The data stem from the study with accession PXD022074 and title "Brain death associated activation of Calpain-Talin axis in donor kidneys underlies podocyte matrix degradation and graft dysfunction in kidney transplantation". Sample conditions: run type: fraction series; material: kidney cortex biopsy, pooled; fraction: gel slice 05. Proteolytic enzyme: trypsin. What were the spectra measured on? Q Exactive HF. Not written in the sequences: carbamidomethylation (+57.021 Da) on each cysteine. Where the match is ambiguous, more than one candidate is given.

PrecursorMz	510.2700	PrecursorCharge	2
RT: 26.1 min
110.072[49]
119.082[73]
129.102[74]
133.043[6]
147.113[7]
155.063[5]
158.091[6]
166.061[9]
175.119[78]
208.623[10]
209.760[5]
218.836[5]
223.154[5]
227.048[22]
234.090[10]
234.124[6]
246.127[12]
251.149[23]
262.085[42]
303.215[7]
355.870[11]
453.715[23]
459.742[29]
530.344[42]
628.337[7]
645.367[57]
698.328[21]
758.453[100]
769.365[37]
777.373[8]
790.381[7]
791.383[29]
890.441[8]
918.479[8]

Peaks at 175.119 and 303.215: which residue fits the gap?
The two peaks differ by 128.096; this matches lysine (K), residue mass 128.095.

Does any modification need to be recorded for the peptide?
None.

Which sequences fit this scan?
TCLDNLKR
Conf.: 99%

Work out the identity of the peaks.
133.04 is immonium C(cam); 158.09 is y1-17; 175.12 is y1; 234.09 is a2; 262.09 is b2; 303.22 is y2; 459.74 is y7^2+; 530.34 is y4; 628.34 is y5-17; 645.37 is y5; 758.45 is y6; 918.48 is y7

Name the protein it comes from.
Ras GTPase-activating-like protein IQGAP2 (IQGAP2, Q13576), residues 1448 to 1455.

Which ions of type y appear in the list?
y1, y2, y4, y5, y6 and y7.